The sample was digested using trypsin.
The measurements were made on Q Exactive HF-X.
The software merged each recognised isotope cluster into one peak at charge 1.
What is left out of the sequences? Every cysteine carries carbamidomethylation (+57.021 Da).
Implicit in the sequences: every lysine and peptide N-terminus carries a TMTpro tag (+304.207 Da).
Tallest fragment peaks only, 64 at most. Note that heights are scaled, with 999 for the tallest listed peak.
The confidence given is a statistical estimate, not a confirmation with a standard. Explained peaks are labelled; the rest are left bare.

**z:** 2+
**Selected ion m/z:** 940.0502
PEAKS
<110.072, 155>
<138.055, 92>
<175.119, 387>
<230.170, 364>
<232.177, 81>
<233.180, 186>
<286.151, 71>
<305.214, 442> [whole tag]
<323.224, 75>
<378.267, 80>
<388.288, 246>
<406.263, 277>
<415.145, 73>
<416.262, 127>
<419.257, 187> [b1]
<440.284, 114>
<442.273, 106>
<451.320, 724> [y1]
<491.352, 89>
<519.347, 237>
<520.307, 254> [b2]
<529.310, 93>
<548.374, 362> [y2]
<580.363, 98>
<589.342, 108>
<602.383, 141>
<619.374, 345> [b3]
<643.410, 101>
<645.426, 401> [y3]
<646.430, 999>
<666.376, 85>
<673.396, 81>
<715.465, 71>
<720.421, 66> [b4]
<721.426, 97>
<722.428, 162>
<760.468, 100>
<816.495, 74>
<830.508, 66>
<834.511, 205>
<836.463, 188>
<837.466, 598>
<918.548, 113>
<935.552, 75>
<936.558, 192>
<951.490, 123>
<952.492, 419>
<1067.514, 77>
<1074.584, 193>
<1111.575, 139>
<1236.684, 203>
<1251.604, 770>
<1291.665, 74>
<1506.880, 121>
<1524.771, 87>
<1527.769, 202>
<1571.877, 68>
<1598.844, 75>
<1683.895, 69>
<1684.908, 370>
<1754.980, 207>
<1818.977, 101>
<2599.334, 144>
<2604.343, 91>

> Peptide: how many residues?
11 residues long.

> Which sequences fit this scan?
NTVTLTWNPPK
How sure: 99%